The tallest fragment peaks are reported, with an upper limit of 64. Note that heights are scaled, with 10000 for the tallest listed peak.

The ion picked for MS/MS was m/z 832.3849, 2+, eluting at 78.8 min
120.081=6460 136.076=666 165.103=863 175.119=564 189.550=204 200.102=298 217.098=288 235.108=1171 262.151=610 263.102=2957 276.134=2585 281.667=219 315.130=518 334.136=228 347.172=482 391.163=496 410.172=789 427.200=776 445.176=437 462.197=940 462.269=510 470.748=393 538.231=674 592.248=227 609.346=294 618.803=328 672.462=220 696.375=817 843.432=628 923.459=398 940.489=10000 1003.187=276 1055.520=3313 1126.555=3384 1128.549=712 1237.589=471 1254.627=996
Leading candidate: FDFQADPFSFTVSR (probable, 90%)
Modifications: none; Chemical formula: C78H106N18O23; Calculated mass: 1662.7678 Da; Backbone bonds with an ion: 11 of 13; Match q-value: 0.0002; From protein: DNA, SC038 (AO090038000471, Q2U2F8); Protein's organism: Aspergillus oryzae; Order not fixed by the main ion series: F1-D2, T11-V12
Assigned peaks:
120.081	immonium F
175.119	y1
200.102	internal QA
235.108	a2
262.151	y2
263.102	b2
276.134	internal FQ
315.130	internal QAD
347.172	internal FQA
391.163	internal DFQ
410.172	b3
462.197	internal DFQA
462.269	y4
470.748	y8^2
538.231	b4
592.248	b5-17
609.346	y5
618.803	y11-18^2
696.375	y6
843.432	y7
923.459	y8-17
940.489	y8
1055.520	y9
1126.555	y10
1237.589	y11-17
1254.627	y11

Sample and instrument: Organisms in this study: Lathyrus oleraceus and Aspergillus oryzae RIB40. The sample: material: aqueous extract of colonized pea; time: 7 days; medium: whole yellow pea (solid-state fermentation). For digestion, trypsin was used. The peptides were measured on Orbitrap Exploris 480.